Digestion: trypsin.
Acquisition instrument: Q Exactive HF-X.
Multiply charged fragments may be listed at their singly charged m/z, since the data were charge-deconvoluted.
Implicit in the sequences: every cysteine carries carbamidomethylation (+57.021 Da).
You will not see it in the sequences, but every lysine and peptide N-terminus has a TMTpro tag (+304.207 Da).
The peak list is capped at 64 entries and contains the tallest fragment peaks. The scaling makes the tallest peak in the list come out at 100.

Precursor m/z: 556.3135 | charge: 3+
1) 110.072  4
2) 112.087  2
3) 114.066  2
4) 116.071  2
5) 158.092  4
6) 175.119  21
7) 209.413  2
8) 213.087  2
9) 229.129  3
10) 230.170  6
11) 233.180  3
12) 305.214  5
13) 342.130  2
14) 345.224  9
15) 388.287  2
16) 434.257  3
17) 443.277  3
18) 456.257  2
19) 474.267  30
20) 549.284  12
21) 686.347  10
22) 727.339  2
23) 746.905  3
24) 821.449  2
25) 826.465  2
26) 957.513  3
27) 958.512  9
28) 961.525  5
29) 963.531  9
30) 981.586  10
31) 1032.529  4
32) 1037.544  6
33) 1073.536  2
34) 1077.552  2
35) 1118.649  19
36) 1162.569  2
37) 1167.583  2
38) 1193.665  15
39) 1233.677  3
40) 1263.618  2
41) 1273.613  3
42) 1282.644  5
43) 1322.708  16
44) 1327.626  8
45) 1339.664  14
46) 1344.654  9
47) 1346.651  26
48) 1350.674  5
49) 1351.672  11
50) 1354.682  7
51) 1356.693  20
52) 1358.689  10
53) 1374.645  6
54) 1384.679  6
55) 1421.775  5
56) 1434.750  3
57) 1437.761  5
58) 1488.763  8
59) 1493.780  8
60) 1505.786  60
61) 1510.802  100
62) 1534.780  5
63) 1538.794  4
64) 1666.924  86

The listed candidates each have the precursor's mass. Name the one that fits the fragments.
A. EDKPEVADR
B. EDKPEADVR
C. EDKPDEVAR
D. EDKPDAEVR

EDKPDEVAR, option C.

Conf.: 99%
Peak labels: 175.12 (y1), 345.22 (y3), 474.27 (y4), 686.35 (y6), 1118.65 (y7), 1233.68 (y8), 434.26 (b1), 549.28 (b2), 981.59 (b3), 1193.67 (b5), 1322.71 (b6), 1421.78 (b7), 746.91 (b8++), 158.09 (y1-NH3), 229.13 (y2-NH3), 456.26 (y4-H2O), 1666.92 (precursor), 342.13 (int. PDE), 112.09 (imm. R-NH3), 305.21 (cleaved tag)